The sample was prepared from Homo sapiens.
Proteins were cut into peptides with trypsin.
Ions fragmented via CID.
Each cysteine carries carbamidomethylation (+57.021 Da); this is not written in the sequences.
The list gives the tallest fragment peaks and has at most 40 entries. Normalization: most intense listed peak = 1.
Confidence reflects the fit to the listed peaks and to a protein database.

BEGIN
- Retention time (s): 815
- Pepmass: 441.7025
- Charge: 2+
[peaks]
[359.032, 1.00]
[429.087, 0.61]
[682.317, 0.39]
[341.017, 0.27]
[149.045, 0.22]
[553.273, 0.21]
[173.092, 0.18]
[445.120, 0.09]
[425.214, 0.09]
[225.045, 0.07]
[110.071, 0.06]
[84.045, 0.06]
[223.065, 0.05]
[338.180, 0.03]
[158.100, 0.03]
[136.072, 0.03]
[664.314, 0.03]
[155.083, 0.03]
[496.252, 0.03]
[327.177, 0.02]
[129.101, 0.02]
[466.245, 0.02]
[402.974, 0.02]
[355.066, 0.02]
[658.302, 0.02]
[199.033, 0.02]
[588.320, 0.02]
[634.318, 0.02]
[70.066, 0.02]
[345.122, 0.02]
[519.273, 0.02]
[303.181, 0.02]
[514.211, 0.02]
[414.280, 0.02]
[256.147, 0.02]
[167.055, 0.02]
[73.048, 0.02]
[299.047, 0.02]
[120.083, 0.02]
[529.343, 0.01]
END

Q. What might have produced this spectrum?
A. AEEGASYR - 0.99

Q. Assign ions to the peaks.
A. immonium E-H2O (84.045) | a_2 (173.092) | y_2 (338.180) | y_3 (425.214) | y_4 (496.252) | y_5 (553.273) | y_6 (682.317)

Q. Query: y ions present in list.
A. y2, y3, y4, y5 and y6.

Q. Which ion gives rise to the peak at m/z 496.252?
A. m/z 496.252 corresponds to y_4, i.e. the last 4 residues (ASYR), charge 1+.